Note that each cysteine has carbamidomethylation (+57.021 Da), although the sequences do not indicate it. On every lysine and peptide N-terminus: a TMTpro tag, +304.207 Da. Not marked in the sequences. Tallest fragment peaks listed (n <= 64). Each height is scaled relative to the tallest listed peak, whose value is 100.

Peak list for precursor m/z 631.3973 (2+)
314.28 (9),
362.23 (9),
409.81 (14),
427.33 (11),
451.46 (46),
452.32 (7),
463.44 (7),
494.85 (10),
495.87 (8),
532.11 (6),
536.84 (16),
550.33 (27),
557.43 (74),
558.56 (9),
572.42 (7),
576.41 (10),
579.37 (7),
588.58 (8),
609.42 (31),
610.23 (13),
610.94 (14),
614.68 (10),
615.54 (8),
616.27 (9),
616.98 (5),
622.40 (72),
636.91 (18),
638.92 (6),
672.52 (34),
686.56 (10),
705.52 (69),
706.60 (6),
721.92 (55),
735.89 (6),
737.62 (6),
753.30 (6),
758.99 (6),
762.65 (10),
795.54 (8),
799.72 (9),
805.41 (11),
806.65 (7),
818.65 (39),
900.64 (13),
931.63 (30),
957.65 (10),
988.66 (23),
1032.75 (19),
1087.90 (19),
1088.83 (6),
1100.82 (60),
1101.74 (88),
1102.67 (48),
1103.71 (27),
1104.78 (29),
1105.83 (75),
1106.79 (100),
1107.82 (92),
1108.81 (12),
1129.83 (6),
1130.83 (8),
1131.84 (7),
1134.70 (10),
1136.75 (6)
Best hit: GTIEILGVR (prob. 99%)
Mods: only the fixed ones; Molecular formula: C50[13C]7H101N13[15N]2O16; Precursor mass error: +5.9 ppm; Explained intensity: 28%; Bonds covered: 7 of 8; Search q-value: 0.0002; Protein match: Isoform 2 of Large ribosomal subunit protein uL10 (RPLP0, P05388-2); Residues: 150-158; Protein's organism: Homo sapiens
Ion assignments: y5+ 557.43, y6+ +E 686.56, y7+ +I 799.72, y8+ +T 900.64, b1+ +G 362.23, b2+ +T 463.44, b3+ +I 576.41, b4+ +E 705.52, b5+ +I 818.65, b6+ +L 931.63, b7+ +G 988.66, y3-NH3+ 314.28, y4-NH3+ 427.33, p-H2O++ 622.40, y5+ M+1 558.56, b4+ M+1 706.60

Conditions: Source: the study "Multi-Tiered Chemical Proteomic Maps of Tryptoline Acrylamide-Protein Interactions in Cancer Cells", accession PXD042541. Material from Homo sapiens was analysed. The sample: strain: Ramos; material: cells. The sample was digested using trypsin. Fragmentation = CID. Fragments were measured at unit resolution, so match them within 0.5 m/z.